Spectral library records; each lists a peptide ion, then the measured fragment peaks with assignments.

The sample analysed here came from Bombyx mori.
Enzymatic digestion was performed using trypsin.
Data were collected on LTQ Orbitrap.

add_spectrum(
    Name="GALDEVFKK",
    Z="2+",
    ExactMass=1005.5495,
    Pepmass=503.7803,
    moz=np.array([138.129, 158.303, 167.135, 169.236, 183.692, 200.721, 227.956, 229.117, 275.206, 276.169, 311.305, 331.208, 341.092, 356.181, 357.175, 407.670, 422.274, 430.746, 439.750, 446.175, 457.098, 464.264, 470.336, 475.269, 486.249, 486.762, 521.342, 585.281, 587.048, 593.270, 632.373, 633.273, 650.384, 668.537, 732.353, 747.400, 765.410, 802.880, 860.442, 878.499]),
    RelativeIntensity=np.array([46, 66, 49, 60, 79, 518, 117, 64, 44, 70, 58, 44, 73, 54, 125, 52, 208, 48, 1000, 56, 47, 93, 53, 140, 141, 71, 177, 53, 62, 50, 66, 69, 531, 60, 107, 83, 722, 63, 41, 233]),
    assignment=["", "", "", "", "", "", "", "int(LD)", "y2", "int(FK)", "", "", "", "", "b4", "", "y3", "y7-H2O²⁺", "y7²⁺", "", "", "", "", "y8²⁺", "", "", "y4", "b6", "", "", "y5-H2O", "", "y5", "", "b7", "y6-H2O", "y6", "", "b8", "y7"]
)
Confidence: very high